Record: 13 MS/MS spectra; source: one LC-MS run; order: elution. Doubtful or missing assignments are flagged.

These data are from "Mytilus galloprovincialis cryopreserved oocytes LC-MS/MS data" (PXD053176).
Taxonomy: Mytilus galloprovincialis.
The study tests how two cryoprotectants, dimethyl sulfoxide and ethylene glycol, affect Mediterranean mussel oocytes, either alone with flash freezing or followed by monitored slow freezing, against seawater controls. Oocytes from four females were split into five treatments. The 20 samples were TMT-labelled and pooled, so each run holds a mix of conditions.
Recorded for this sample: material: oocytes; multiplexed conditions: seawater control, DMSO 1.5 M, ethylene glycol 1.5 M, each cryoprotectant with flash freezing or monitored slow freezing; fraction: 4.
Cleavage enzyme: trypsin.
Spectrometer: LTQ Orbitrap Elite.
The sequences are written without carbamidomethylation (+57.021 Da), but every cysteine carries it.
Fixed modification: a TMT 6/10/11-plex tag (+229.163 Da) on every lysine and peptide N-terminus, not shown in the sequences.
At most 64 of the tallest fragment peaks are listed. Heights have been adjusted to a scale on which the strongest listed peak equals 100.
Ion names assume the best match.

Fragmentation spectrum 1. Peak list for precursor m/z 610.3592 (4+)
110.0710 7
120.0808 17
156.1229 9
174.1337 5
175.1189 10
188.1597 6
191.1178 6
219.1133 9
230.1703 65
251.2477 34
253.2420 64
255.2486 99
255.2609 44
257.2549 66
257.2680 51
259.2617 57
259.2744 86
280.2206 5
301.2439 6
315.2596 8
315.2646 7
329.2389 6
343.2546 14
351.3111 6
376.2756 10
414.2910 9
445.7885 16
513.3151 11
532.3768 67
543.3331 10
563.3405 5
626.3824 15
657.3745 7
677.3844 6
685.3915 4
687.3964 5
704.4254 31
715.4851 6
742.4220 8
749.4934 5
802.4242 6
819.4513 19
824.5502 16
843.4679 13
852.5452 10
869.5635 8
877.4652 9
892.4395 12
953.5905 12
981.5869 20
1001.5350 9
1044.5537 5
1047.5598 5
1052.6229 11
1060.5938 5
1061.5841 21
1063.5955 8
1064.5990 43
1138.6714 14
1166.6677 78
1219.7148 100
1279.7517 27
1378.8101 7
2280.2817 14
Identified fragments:
- 110.0710: H immonium
- 175.1189: y1
- 230.1703: intact tag
- 532.3768: y2
- 685.3915: y10-NH3++
- 687.3964: y4-NH3
- 704.4254: y4
- 715.4851: b2
- 802.4242: y5-NH3
- 819.4513: y5
- 824.5502: a3
- 852.5452: b3
- 953.5905: a4
- 981.5869: b4
- 1052.6229: b5
- 1060.5938: y7
- 1138.6714: a6
- 1166.6677: b6
- 1219.7148: parent++
- 1279.7517: b7
- 1378.8101: b8
ID: KQHEANIVLQN[Deamidated]GDKR
Match confidence: 99%
Elemental formula: C97[13C]12H183N28[15N]3O31
Monoisotopic mass: 2437.4010 Da
Cleavages seen: 11 of 14
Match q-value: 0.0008

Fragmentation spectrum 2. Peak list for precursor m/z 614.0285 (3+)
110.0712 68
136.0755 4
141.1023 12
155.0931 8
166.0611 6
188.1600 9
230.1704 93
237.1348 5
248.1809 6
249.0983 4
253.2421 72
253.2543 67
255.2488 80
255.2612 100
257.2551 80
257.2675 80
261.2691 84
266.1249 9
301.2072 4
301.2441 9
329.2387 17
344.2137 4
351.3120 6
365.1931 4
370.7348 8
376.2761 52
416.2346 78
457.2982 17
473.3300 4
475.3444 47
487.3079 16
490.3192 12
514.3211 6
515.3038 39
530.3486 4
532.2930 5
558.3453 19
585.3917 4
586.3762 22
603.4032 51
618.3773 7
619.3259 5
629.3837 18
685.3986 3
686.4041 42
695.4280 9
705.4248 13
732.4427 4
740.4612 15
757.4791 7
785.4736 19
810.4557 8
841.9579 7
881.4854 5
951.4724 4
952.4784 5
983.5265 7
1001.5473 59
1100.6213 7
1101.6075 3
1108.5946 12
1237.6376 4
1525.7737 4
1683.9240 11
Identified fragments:
- 110.0712: H immonium
- 230.1704: intact tag
- 301.2441: a1
- 329.2387: b1
- 365.1931: internal VHQ
- 370.7348: y4++
- 376.2761: y1
- 457.2982: b2
- 475.3444: y2
- 530.3486: a3
- 558.3453: b3
- 585.3917: y3-H2O
- 586.3762: y3-NH3
- 603.4032: y3
- 629.3837: b4
- 686.4041: b5
- 740.4612: y4
- 757.4791: a6
- 785.4736: b6
- 1001.5473: b8
- 1100.6213: b9
ID: VQTAGVTDVHQVK
Match confidence: 99%
Elemental formula: C75[13C]8H140N20[15N]2O24
Monoisotopic mass: 1839.0620 Da
Cleavages seen: 11 of 12
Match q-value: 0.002
Peptide ends: one end was not made by the enzyme

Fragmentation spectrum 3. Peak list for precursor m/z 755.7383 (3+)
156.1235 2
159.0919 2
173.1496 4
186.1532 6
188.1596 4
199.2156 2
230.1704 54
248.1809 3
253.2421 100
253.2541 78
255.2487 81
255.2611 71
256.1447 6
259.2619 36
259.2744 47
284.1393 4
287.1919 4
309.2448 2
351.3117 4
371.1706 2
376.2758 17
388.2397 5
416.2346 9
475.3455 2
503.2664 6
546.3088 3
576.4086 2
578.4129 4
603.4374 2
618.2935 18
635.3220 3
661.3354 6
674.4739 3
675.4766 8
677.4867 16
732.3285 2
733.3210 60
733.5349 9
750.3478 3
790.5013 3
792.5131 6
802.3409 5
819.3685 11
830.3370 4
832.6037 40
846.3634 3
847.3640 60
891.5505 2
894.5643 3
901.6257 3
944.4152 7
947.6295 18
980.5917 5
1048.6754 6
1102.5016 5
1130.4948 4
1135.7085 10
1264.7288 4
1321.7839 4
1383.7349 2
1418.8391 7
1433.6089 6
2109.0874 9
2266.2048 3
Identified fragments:
- 159.0919: W immonium
- 230.1704: intact tag
- 287.1919: b1
- 371.1706: internal PWS
- 376.2758: y1
- 388.2397: a2
- 416.2346: b2
- 503.2664: b3
- 618.2935: b4
- 733.3210: b5
- 733.5349: y2
- 819.3685: a6
- 830.3370: b6-NH3
- 832.6037: y3
- 847.3640: b6
- 944.4152: b7
- 947.6295: y4
- 1048.6754: y5
- 1102.5016: a8
- 1130.4948: b8
- 1135.7085: y6
- 1321.7839: y7
- 1418.8391: y8
- 1433.6089: b11
ID: GESDDNPWSTN[Deamidated]VKK
Match confidence: 99%
Elemental formula: C90[13C]12H160N21[15N]3O33
Monoisotopic mass: 2264.1893 Da
Cleavages seen: 13 of 13
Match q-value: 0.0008

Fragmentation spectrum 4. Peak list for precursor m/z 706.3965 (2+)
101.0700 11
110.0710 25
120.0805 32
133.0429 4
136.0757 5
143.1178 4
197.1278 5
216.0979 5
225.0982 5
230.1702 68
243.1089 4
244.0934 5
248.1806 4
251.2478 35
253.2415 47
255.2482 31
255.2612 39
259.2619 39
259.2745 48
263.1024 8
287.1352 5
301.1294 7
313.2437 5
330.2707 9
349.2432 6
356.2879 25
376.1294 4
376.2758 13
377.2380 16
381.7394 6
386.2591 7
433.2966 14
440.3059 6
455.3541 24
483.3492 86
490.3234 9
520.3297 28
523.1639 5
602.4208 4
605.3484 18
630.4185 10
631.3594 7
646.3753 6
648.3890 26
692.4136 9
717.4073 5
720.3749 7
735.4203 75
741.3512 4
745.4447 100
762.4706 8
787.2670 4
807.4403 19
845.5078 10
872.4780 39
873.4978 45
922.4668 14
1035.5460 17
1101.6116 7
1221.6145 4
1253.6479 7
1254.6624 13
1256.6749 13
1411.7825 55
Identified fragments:
- 101.0700: Q immonium
- 120.0805: F immonium
- 230.1702: intact tag
- 349.2432: a1
- 376.2758: y1
- 377.2380: b1
- 490.3234: b2
- 605.3484: b3
- 692.4136: y4
- 720.3749: b4
- 807.4403: y5
- 922.4668: y6
- 1035.5460: y7
- 1411.7825: parent
ID: FIN[Deamidated]DQTSK
Match confidence: 75%

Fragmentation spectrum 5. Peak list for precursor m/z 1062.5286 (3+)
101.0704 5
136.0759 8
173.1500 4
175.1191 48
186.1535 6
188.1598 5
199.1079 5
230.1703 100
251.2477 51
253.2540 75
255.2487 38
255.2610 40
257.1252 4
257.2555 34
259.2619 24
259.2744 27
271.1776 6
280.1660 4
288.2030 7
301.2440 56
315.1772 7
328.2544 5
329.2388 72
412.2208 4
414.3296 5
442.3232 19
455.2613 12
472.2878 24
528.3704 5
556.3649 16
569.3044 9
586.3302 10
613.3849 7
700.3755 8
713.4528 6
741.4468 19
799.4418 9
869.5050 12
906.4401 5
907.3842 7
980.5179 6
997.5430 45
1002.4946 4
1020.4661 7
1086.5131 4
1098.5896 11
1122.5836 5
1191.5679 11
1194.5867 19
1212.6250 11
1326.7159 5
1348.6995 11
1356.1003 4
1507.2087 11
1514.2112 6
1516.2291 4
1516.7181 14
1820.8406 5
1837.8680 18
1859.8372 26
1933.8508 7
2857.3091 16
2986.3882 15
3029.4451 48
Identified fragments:
- 101.0704: Q immonium
- 136.0759: Y immonium
- 175.1191: y1
- 199.1079: internal TP
- 230.1703: intact tag
- 257.1252: internal QQ
- 271.1776: y2-NH3
- 288.2030: y2
- 301.2440: a1
- 329.2388: b1
- 412.2208: internal PTVN
- 414.3296: a2
- 442.3232: b2
- 455.2613: y4-NH3
- 472.2878: y4
- 528.3704: a3
- 556.3649: b3
- 569.3044: y5-NH3
- 586.3302: y5
- 613.3849: b4
- 700.3755: y6
- 713.4528: a5
- 741.4468: b5
- 799.4418: y7
- 869.5050: b6
- 1212.6250: y11
- 1348.6995: b10
- 1820.8406: y17-NH3
- 1837.8680: y17
- 2857.3091: y26
ID: VINGQQQTIDSSSSNYNTPTVNNPSLR + a sodium ion in place of a proton (+21.982 Da) (site open)
Match confidence: 90%

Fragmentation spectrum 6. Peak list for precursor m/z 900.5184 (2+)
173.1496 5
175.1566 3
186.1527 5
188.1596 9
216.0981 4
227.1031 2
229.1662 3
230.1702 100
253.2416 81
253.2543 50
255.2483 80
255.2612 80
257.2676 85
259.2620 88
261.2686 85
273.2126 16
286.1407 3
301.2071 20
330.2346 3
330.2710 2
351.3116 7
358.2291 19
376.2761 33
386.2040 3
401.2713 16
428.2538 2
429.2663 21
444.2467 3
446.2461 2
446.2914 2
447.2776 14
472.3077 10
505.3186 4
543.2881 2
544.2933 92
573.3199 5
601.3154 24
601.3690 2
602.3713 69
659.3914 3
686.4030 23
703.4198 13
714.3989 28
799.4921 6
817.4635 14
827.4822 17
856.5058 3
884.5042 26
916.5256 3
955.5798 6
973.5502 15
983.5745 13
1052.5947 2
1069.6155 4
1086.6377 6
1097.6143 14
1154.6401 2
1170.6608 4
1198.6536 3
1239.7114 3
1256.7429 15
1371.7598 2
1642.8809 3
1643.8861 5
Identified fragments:
- 216.0981: internal NT
- 227.1031: internal PE
- 230.1702: intact tag
- 273.2126: a1
- 286.1407: internal N[Deamidated]GL
- 301.2071: b1
- 330.2346: a2
- 358.2291: b2
- 376.2761: y1
- 401.2713: a3
- 429.2663: b3
- 505.3186: y2
- 544.2933: b4
- 573.3199: a5
- 601.3154: b5
- 602.3713: y3
- 686.4030: a6
- 703.4198: y4
- 714.3989: b6
- 799.4921: a7
- 817.4635: y5
- 827.4822: b7
- 856.5058: a8
- 884.5042: b8
- 916.5256: y6
- 955.5798: a9
- 973.5502: y7
- 983.5745: b9
- 1069.6155: y8-NH3
- 1086.6377: y8
- 1097.6143: b10
- 1198.6536: b11
- 1239.7114: y10-NH3
- 1256.7429: y10
- 1371.7598: y11
ID: AGAN[Deamidated]GLLGVNTPEK
Match confidence: 99%
Elemental formula: C73[13C]8H136N18[15N]2O25
Monoisotopic mass: 1799.0195 Da
Cleavages seen: 13 of 13
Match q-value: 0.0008

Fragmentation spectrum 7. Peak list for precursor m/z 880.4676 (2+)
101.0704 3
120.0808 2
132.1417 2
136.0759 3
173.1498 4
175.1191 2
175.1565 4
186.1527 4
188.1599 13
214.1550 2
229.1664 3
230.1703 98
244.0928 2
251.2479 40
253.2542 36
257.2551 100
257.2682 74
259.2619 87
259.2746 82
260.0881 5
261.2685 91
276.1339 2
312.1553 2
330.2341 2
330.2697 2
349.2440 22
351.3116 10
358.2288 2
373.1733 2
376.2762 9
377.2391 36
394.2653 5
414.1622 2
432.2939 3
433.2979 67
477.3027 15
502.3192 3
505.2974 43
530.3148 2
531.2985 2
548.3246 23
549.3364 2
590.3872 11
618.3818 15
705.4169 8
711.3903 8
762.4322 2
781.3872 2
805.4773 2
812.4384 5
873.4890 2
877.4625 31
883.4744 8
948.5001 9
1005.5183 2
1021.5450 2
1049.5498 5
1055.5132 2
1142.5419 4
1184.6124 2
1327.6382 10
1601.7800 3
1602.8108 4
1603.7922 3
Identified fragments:
- 101.0704: Q immonium
- 120.0808: F immonium
- 136.0759: Y immonium
- 230.1703: intact tag
- 244.0928: internal GDA
- 260.0881: internal SGD
- 349.2440: a1
- 373.1733: internal LSGD
- 376.2762: y1
- 377.2391: b1
- 433.2979: y2
- 477.3027: a2
- 505.2974: b2
- 530.3148: y3-H2O
- 531.2985: y3-NH3
- 548.3246: y3
- 590.3872: a3
- 618.3818: b3
- 705.4169: b4
- 711.3903: y4
- 762.4322: b5
- 812.4384: y5
- 877.4625: b6
- 883.4744: y6
- 948.5001: b7
- 1049.5498: b8
- 1055.5132: y8
- 1327.6382: b10
ID: FQLSGDATYN[Deamidated]GK
Match confidence: 99%
Elemental formula: C73[13C]8H124N16[15N]2O25
Monoisotopic mass: 1758.9194 Da
Cleavages seen: 11 of 11
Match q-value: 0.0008

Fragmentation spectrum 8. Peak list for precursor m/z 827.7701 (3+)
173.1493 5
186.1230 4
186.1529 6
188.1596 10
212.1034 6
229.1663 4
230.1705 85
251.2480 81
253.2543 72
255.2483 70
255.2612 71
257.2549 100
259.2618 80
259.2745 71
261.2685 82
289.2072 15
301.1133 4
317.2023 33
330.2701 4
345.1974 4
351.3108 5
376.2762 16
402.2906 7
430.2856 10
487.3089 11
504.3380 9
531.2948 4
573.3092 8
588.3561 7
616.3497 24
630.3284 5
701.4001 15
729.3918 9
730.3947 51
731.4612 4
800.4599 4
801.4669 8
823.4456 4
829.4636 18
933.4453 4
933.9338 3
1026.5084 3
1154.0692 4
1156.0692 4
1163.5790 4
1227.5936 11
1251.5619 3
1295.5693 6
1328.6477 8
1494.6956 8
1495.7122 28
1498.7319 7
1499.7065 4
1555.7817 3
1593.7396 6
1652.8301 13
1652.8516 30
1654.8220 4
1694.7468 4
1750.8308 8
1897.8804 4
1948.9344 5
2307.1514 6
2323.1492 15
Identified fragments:
- 230.1705: intact tag
- 289.2072: a1
- 301.1133: internal GEN
- 317.2023: b1
- 376.2762: y1
- 402.2906: a2
- 430.2856: b2
- 487.3089: b3
- 504.3380: y2
- 588.3561: a4
- 616.3497: b4
- 730.3947: b5
- 731.4612: y4
- 801.4669: a6
- 829.4636: b6
- 1026.5084: y17++
- 1328.6477: y10
- 1555.7817: y12
- 1652.8516: y13
- 1750.8308: b15
ID: SLGENVPNLTGSNSENIQK plus a sodium ion in place of a proton (+21.982 Da), site not determined
Match confidence: 90%

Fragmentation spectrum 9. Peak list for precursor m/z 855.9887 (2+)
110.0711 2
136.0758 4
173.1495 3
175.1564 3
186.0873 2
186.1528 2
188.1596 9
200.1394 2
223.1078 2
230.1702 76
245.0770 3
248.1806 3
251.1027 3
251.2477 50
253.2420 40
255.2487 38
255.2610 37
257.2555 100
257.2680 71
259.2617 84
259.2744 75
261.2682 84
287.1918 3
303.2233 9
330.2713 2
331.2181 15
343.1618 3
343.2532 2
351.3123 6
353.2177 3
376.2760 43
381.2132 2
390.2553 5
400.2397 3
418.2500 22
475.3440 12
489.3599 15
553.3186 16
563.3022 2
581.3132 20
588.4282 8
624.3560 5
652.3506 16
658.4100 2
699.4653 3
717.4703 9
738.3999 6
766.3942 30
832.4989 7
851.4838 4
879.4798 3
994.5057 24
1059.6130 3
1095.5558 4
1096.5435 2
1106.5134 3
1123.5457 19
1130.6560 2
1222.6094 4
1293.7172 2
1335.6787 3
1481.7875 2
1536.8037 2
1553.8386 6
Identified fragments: nothing assigned
ID: unidentified

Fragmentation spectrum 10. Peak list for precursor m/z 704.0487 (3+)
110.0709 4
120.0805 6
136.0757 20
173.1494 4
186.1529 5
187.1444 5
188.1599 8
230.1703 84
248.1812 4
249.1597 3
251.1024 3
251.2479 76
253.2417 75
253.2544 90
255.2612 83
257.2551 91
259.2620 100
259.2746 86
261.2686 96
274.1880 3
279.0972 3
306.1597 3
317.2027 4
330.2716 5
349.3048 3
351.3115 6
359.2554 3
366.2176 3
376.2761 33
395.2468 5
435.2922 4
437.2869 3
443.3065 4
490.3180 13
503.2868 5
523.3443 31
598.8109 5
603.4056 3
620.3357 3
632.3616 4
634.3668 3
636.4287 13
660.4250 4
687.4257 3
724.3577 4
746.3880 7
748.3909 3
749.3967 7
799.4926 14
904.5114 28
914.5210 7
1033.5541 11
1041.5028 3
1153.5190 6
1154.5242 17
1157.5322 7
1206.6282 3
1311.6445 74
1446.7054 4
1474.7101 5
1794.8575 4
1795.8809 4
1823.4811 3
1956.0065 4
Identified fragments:
- 120.0805: F immonium
- 136.0757: Y immonium
- 230.1703: intact tag
- 317.2027: b1
- 376.2761: y1
- 395.2468: b3++
- 523.3443: y2
- 598.8109: b6++
- 636.4287: y3
- 799.4926: y4
- 904.5114: b4
- 914.5210: y5
- 1033.5541: b5
- 1206.6282: y7
- 1311.6445: b7
- 1474.7101: b8
ID: SKDDEYDYLFK
Match confidence: 99%
Elemental formula: C89[13C]12H151N16[15N]3O29
Monoisotopic mass: 2109.1239 Da
Cleavages seen: 9 of 10
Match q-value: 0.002
Peptide ends: one end was not made by the enzyme

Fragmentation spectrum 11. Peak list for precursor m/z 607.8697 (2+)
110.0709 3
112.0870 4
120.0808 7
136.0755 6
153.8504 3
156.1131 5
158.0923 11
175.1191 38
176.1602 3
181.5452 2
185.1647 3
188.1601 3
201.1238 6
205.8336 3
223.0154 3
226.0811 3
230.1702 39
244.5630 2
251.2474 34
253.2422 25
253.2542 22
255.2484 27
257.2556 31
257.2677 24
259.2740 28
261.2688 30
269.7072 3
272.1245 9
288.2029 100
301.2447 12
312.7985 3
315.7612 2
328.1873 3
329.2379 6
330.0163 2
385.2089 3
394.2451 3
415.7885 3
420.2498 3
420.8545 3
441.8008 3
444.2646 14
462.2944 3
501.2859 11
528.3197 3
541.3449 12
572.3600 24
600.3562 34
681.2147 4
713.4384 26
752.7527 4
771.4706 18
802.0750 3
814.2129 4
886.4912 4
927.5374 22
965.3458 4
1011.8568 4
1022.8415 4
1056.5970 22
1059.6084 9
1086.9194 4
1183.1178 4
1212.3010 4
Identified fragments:
- 112.0870: R-NH3 immonium
- 158.0923: y1-NH3
- 175.1191: y1
- 230.1702: intact tag
- 272.1245: internal N[Deamidated]GV
- 288.2029: y2
- 301.2447: a1
- 328.1873: internal LVD
- 329.2379: b1
- 385.2089: internal N[Deamidated]GVL
- 444.2646: b2
- 501.2859: b3
- 572.3600: a4
- 600.3562: b4
- 713.4384: b5
- 771.4706: y7
- 886.4912: y8
- 927.5374: b7
ID: VN[Deamidated]GVLVDLR
Match confidence: 99%
Elemental formula: C51[13C]4H96N13[15N]O16
Monoisotopic mass: 1213.7233 Da
Cleavages seen: 7 of 8
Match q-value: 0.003

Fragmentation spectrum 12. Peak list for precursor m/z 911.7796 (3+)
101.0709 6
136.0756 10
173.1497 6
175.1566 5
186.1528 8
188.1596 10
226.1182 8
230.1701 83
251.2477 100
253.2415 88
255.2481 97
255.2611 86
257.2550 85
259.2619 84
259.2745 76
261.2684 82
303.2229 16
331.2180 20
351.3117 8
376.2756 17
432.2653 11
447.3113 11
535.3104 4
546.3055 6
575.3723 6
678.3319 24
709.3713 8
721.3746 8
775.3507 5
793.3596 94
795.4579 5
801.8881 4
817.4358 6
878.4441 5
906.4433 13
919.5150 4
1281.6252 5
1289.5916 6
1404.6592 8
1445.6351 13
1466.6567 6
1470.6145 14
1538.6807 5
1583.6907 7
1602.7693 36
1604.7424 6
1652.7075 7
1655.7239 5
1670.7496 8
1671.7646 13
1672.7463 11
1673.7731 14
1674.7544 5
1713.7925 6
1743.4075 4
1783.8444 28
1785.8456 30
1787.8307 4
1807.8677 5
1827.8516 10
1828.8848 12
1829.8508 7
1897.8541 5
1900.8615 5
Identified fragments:
- 101.0709: Q immonium
- 136.0756: Y immonium
- 230.1701: intact tag
- 303.2229: a1
- 331.2180: b1
- 376.2756: y1
- 432.2653: b2
- 447.3113: y2
- 535.3104: a3
- 575.3723: y3
- 678.3319: b4
- 775.3507: b5-H2O
- 793.3596: b5
- 795.4579: y5
- 801.8881: y12++
- 878.4441: a6
- 906.4433: b6
- 1404.6592: y10
- 1602.7693: y12
- 1713.7925: y13-NH3
- 1787.8307: b14
ID: TTMDDLPQPTGSWQEGYQAK, carrying a sodium ion in place of a proton (+21.982 Da) at an undetermined site
Match confidence: 90%

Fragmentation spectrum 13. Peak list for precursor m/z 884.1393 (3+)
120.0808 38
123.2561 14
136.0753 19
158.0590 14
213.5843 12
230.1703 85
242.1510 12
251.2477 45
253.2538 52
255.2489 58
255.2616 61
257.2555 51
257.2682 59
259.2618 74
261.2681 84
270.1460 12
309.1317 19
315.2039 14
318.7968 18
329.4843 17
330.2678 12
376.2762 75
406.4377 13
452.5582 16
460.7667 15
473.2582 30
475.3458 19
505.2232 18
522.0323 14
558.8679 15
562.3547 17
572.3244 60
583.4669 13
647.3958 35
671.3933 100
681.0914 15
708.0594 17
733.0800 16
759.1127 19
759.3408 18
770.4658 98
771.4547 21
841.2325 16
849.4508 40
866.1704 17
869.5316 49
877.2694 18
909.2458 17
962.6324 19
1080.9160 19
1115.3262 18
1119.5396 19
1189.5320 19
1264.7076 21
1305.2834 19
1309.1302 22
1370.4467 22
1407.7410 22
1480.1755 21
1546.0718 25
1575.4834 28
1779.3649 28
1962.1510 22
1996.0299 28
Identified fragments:
- 120.0808: F immonium
- 230.1703: intact tag
- 376.2762: y1
- 473.2582: b2
- 475.3458: y2
- 572.3244: b3
- 647.3958: y4
- 671.3933: b4
- 770.4658: b5
- 849.4508: y6
- 869.5316: b6
ID: NEVVVVNTPSFADSISDGDVK
Match confidence: 90%
Elemental formula: C110[13C]8H190N26[15N]2O40
Monoisotopic mass: 2649.3903 Da
Cleavages seen: 9 of 20
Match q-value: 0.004
Peptide ends: one end was not made by the enzyme